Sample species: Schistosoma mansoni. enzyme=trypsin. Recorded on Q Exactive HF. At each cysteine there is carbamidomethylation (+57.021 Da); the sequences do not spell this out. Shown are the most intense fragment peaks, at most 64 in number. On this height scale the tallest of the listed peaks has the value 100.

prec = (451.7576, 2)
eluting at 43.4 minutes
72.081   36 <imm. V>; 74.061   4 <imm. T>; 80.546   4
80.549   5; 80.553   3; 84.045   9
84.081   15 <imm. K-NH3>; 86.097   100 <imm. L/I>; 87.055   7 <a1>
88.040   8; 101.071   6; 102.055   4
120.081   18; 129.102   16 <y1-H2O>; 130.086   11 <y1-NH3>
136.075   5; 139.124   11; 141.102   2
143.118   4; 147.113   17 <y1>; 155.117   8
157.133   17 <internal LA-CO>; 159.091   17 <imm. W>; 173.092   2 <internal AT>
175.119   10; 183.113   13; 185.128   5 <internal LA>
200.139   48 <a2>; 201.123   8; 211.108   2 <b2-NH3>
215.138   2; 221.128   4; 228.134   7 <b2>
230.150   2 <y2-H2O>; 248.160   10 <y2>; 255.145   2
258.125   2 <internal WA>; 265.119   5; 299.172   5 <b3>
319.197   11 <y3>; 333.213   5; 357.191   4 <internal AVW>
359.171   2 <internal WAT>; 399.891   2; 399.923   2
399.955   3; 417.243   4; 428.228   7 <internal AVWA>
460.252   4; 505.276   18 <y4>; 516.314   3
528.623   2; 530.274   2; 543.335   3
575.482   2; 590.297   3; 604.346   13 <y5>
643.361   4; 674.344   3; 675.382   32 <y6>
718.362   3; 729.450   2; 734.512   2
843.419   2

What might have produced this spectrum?
1) NLAVWATK [high]

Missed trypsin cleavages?
Zero missed sites.

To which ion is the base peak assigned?
m/z: 86.097 | Ion: imm. L/I | Description: the immonium ion of leucine or isoleucine